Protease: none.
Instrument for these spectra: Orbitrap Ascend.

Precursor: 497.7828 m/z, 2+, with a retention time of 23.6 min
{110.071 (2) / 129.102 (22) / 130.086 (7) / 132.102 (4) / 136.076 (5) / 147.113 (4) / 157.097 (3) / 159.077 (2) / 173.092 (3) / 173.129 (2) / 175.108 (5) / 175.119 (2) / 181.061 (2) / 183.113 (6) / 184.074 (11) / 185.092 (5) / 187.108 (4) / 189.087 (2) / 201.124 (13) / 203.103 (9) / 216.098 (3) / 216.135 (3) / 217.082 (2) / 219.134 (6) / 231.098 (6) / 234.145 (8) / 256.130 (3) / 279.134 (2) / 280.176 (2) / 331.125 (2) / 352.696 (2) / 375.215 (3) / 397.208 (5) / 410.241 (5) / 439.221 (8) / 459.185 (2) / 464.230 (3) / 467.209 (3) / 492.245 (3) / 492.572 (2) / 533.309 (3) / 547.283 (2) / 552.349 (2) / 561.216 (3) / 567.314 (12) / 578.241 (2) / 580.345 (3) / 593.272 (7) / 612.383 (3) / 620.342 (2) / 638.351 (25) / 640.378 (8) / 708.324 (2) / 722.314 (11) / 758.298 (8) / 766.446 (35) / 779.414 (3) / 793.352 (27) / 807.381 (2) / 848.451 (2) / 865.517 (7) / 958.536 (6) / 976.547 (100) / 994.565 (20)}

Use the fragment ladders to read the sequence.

Precursor (2+) at m/z 497.7828: neutral mass 993.551 Da.

Here is the y series, read from the C-terminus and starting from water plus a proton (19.018):
y1 147.113: +128.095 = K
y2 234.145: +87.032 = S
y3 397.208: +163.063 = Y
y5 567.314: +170.106 = a gap, perhaps A + V, or G + L/I
y6 638.351: +71.037 = A
y7 766.446: +128.095 = K
y8 865.517: +99.071 = V
Mass difference, last y ion to MH+: 129.04 = E

From these steps alone: EVKA[170.106]YSK.

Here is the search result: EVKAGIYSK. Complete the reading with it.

GI weighs 170.106, for the gap of 170.106.
Total: 993.549 Da calculated, 993.551 Da from the precursor.

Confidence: very high, 99%
Assignments:
mz,ion
129.102,y1-H2O
130.086,y1-NH3
136.076,Imm-Y
147.113,y1
201.124,a2
216.135,y2-H2O
234.145,y2
375.215,y7-NH3^2
397.208,y3
410.241,b4-H2O
567.314,y5
580.345,b6-H2O
620.342,y6-H2O
638.351,y6
766.446,y7
848.451,b8
865.517,y8